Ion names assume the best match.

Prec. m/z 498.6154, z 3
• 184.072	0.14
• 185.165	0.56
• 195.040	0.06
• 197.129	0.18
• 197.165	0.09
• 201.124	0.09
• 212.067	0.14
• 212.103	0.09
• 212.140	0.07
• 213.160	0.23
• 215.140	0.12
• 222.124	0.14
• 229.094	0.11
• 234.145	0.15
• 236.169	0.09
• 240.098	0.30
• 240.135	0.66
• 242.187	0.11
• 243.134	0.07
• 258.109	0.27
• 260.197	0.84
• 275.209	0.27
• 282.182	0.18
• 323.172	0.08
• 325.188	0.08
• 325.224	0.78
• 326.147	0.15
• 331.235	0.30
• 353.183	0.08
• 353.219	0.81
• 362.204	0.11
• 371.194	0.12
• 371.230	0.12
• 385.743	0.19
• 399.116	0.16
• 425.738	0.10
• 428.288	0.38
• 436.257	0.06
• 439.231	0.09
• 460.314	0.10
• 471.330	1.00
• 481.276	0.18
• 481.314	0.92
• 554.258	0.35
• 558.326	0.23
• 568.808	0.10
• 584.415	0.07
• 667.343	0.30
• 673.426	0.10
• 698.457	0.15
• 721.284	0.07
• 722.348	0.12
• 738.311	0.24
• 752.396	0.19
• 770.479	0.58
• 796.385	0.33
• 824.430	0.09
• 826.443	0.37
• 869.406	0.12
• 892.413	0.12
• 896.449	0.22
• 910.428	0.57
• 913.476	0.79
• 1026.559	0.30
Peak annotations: y2 at 275.209, y4 at 471.330, y4 2+ at 236.169, y5 at 584.415, y6 at 698.457, b3 at 326.147, b4 at 439.231, b5 at 554.258, b6 at 667.343, b7 at 796.385, b8 at 910.428, b8-H2O at 892.413, internal NIP at 325.188, internal PVK at 325.224
Assignment: STHLDLENIPVKK
Match probability: 0.99
Alternatives: n/a
Theoretical neutral mass: 1492.8249 Da | Precursor mass error: -0.4 ppm | Explained intensity: 27% | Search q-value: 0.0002 | Protein's organism: Saccharomyces cerevisiae | Order not fixed by the main ion series: S1-H3, P10-V11

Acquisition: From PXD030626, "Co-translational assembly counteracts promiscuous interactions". Taxon: Saccharomyces cerevisiae. Sample details: material: affinity pull-down eluate. The proteins underwent trypsin digestion. Mass spectrometer: Orbitrap Fusion Lumos. The peak lists were processed by MaxQuant, which moves fragments of known charge to their 1+ m/z.